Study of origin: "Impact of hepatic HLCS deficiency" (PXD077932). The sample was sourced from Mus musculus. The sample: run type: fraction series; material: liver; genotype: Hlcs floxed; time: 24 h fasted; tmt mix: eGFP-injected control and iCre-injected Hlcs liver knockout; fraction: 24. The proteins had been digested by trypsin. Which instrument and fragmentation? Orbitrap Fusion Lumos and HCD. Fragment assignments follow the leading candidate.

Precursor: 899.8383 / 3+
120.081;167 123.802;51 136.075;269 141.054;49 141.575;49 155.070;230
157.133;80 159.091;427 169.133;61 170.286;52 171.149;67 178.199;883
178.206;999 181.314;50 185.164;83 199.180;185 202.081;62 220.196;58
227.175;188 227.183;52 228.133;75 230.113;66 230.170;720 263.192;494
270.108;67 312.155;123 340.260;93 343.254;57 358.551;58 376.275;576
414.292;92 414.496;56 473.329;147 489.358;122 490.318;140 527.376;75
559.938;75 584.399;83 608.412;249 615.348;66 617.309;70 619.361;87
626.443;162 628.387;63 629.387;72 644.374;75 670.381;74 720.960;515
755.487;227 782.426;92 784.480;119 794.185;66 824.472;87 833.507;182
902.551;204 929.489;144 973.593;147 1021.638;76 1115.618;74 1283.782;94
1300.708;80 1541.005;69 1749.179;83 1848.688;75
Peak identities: y1 +K[+229.1629] (376.275) | y2 +N (490.318) | y3 +E (619.361) | y4 +Y (782.426) | y5 +F (929.489) | b2 +[+229.1629]-AI (414.292) | b3 +I (527.376) | b4 +V (626.443) | b5 +E (755.487) | b6 +F (902.551) | b7 +A (973.593) | immonium F (120.081) | immonium Y (136.075) | intact tag (230.170)
Hits: {"[+229.1629]-AIIVEFAQQGLNAALFYENK[+229.1629]": "99%"}
Monoisotopic mass: 2696.4943 Da; Precursor mass error: -0.5 ppm; Explained intensity: 30%; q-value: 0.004; Observed mass: 2696.493 Da; Order taken from the database: A1-I2, Q8-L15